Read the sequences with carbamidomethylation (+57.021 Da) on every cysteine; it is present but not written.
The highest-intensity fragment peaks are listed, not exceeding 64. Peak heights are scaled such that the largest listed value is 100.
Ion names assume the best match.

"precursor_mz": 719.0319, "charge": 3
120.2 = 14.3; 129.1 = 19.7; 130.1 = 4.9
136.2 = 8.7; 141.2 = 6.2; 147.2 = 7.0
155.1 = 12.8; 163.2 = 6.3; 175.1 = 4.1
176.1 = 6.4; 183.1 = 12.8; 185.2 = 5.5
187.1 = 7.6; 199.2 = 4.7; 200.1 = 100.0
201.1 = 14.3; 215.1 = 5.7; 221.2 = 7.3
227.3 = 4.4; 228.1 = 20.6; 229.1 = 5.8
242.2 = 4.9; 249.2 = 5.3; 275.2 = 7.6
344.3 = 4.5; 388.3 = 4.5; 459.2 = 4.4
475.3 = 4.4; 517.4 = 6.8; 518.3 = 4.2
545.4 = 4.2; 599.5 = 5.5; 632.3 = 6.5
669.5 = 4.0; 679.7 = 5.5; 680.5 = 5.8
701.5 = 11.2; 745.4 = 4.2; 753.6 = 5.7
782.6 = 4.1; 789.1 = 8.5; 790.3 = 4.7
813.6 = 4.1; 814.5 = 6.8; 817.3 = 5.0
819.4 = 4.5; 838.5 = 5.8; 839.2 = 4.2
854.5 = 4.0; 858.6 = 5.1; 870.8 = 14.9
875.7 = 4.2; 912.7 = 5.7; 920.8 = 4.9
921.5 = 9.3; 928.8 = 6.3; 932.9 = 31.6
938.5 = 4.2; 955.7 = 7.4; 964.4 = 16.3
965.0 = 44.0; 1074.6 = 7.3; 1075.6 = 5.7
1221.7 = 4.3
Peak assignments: 120.2 imm(F) | 129.1 y1-H2O | 136.2 imm(Y) | 147.2 y1 | 200.1 a2 | 228.1 b2 | 275.2 y2 | 388.3 y3 | 517.4 y4 | 745.4 y6 | 789.1 y13^2 | 858.6 y7 | 870.8 y14^2 | 964.4 y16^2 | 1074.6 y9 | 1075.6 y9 13C | 1221.7 y10
Candidate: NISTYAM[+15.9949]HFTN[+0.9840]LLDELKK
How sure: fairly confident, 95%
Mods: oxidation on M7 and deamidation on N11
Calculated mass: 2154.0667 Da
Cleavages seen: 11 of 17
Protein match: Uncharacterized protein (SPN3US_0022, G5DEB5)
Taxon: Salmonella phage
Neutral mass: 2154.074 Da
Order not fixed by the main ion series: N1-I2, S3-T4, A6-H8, T10-N11, L13-D14

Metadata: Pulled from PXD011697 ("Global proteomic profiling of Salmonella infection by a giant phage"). The sample material stems from Salmonella phage SPN3US. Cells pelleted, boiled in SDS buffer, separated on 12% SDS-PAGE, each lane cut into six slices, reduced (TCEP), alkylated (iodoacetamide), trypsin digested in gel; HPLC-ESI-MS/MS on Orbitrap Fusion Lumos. Experimental condition: material: cells; medium: M9CA medium with glucose. The protein sample was treated with trypsin for digestion. Mass spectrometer: Orbitrap Fusion Lumos. The fragment scans are low resolution (about ±0.5 m/z).